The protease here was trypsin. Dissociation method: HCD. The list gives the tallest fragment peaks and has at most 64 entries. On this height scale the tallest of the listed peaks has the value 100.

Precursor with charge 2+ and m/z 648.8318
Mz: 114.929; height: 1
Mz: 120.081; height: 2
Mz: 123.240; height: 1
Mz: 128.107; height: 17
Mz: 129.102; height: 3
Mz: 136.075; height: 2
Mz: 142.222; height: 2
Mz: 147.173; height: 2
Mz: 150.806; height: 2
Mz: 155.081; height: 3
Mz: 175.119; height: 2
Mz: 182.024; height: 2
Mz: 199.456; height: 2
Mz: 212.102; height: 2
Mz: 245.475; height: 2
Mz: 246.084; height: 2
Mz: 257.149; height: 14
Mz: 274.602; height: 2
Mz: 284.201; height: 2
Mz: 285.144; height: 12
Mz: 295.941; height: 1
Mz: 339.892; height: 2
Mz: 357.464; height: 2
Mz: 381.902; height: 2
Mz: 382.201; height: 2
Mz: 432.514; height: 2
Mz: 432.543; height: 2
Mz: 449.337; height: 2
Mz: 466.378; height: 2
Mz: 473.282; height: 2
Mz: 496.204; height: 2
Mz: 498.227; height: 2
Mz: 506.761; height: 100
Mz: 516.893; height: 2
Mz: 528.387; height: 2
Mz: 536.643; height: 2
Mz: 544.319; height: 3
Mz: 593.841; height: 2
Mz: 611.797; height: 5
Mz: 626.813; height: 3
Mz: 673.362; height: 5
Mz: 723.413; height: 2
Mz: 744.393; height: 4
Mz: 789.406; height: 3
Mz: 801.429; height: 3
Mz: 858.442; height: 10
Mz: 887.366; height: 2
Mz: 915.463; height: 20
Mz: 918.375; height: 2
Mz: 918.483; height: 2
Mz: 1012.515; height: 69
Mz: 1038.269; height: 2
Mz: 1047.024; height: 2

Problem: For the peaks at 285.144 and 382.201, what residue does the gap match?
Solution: Delta = 97.057; match: proline (P) (residue mass 97.053).

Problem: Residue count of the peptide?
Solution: A total of 13 residues.

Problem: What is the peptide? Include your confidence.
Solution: {"(ac)-LEPGGGAEAQAVR": "99%"}

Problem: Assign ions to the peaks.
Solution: 128.11 a1, 155.08 int. PG, 175.12 y1, 212.10 int. PGG, 257.15 a2, 285.14 b2, 382.20 b3, 473.28 y4, 506.76 y11 2+, 544.32 y5, 673.36 y6, 744.39 y7, 858.44 y9, 915.46 y10, 1012.52 y11

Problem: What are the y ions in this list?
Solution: y1, y4, y5, y6, y7, y9, y10 and y11.

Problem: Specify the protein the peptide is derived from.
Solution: Filamin-C (FLNC, Q14315), residues 1015 to 1027.

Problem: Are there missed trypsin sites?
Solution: No missed cleavages.